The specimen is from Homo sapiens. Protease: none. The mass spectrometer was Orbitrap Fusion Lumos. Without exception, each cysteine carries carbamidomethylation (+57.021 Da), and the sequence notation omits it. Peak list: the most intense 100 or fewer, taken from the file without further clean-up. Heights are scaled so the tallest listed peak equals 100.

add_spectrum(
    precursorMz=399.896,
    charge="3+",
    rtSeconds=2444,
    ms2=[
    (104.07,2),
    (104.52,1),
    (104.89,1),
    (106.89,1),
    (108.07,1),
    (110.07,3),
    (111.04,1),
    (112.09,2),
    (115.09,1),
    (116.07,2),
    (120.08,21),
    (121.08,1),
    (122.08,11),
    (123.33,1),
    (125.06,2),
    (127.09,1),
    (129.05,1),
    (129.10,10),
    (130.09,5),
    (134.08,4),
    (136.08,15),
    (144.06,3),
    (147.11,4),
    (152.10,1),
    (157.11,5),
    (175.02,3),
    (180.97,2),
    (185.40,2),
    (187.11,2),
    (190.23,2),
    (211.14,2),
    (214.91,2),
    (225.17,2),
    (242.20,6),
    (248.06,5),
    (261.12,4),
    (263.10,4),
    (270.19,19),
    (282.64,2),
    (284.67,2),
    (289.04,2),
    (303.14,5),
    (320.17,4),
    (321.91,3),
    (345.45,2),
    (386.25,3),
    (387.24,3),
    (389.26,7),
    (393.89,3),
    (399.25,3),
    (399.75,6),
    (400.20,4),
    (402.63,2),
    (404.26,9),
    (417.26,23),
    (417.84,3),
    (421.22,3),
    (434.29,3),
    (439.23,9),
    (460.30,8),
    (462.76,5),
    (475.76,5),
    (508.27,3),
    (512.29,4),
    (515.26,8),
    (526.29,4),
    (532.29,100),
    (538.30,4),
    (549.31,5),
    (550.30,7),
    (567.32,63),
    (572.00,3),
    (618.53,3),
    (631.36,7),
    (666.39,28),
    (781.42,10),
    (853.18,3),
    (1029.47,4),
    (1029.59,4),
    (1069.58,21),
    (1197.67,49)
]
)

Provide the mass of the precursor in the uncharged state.
M = (m/z − 1.00728) × 3 = 1196.666 Da.

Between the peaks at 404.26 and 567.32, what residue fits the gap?
The gap equals 163.06 and corresponds to tyrosine (Y), which has a residue mass of 163.06.

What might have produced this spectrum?
RLFDVYRTK (prob. 99%)

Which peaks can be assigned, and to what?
{"112.09": "Imm-R-NH3", "116.07": "y2-NH3 2+", "120.08": "Imm-F", "121.08": "Imm-F iso1", "127.09": "b2-NH3 2+", "129.10": "y1-H2O", "130.09": "y1-NH3", "136.08": "Imm-Y", "147.11": "y1", "242.20": "a2", "263.10": "FD internal", "270.19": "b2", "320.17": "YR internal", "386.25": "y3-H2O", "387.24": "y3-NH3", "389.26": "a3", "404.26": "y3", "417.26": "b3", "421.22": "YRT internal", "475.76": "b7 2+", "512.29": "y8-H2O 2+", "515.26": "b4-NH3", "526.29": "b8 2+", "532.29": "b4", "549.31": "y4-H2O", "550.30": "y4-NH3", "567.32": "y4", "631.36": "b5", "666.39": "y5", "781.42": "y6", "1197.67": "precursor"}

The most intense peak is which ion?
m/z: 532.29 | Ion: b4 | Description: the first 4 residues (RLFD), charge 1+

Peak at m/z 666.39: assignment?
At m/z 666.39: y5, corresponding to the last 5 residues (VYRTK), charge 1+.

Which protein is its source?
AMP deaminase 2 (AMPD2, Q01433), residues 522 to 530.